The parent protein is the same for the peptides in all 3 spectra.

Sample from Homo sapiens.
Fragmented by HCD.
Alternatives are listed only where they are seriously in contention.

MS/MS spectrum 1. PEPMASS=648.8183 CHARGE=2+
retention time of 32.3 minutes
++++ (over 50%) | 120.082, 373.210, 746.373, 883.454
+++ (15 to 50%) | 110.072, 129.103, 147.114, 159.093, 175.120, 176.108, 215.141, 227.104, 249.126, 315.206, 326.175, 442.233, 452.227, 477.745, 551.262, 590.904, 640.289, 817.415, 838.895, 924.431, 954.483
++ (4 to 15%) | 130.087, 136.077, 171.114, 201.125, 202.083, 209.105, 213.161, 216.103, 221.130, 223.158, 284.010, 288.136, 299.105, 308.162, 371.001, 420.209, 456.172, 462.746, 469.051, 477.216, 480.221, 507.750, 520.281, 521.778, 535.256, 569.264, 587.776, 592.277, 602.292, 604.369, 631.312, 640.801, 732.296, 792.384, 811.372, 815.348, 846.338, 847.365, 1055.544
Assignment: INDHAPEFPEK
Estimated probability: 99%
Fragment matches:
ion	m/z
imm. H	110.072
imm. F	120.082
y1-H2O+	129.103
y1-NH3+	130.087
y1+	147.114
int HA	209.105
int PE	227.104
y3+	373.210
a4+	452.227
y8++	477.745
b4+	480.221
y4+	520.281
y9++	535.256
b5+	551.262
y10++	592.277
y5-H2O+	631.312
y6+	746.373
y7+	817.415
b8+	924.431
y8+	954.483

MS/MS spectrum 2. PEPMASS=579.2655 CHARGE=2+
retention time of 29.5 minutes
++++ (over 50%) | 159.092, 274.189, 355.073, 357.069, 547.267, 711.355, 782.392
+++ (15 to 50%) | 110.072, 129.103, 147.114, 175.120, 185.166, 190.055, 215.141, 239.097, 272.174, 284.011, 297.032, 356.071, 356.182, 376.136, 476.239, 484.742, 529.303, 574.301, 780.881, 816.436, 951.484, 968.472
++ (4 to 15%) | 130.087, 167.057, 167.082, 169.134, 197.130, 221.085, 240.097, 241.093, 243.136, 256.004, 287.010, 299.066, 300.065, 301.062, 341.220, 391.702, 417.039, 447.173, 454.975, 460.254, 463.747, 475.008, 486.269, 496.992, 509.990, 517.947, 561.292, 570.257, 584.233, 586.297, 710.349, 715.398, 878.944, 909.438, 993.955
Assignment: [+42.0106]-M[+15.9949]WAHNGEVR
Estimated probability: 99%
Fragment matches:
ion	m/z
imm. H	110.072
imm. W	159.092
y1+	175.120
b1+	190.055
y2+	274.189
y6++	356.182
b2+	376.136
y7++	391.702
b3+	447.173
y4+	460.254
y8++	484.742
p-CH4SO++	547.267
p-H2O++	570.257
y5+	574.301
b4+	584.233
y6+	711.355
y7+	782.392
y8+	968.472

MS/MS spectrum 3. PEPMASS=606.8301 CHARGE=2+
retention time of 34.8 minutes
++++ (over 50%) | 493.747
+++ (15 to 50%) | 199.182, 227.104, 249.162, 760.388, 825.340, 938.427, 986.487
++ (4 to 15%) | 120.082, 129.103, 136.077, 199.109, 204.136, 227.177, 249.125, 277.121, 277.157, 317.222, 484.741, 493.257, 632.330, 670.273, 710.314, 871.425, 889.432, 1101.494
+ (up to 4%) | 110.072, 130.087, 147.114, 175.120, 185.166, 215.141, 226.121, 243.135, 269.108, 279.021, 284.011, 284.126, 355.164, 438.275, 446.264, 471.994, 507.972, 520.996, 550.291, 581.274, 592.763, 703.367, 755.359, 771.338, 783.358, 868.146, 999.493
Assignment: LLPQ[+0.9840]GAGEEIGK
Estimated probability: 99%
Fragment matches:
ion	m/z
y1-H2O+	129.103
y1-NH3+	130.087
y1+	147.114
int PQ[+0.9840]-CO	199.109
a2+	199.182
y2+	204.136
int EI-CO	215.141
int PQ[+0.9840]	227.104
b2+	227.177
int EI	243.135
int PQ[+0.9840]G	284.126
y3+	317.222
int PQ[+0.9840]GA	355.164
y4+	446.264
y10-H2O++	484.741
y10++	493.747
y11++	550.291
y6+	632.330
y7+	703.367
y8+	760.388
y9-H2O+	871.425
y9+	889.432
y10+	986.487

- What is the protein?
  Protocadherin beta-5 (PCDHB5, Q9Y5E4).

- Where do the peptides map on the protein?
  INDHAPEFPEK (126-136), MWAHNGEVR (616-624), LLPQGAGEEIGK (773-784).

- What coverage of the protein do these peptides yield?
  In residues: 32 of 795, or 4%.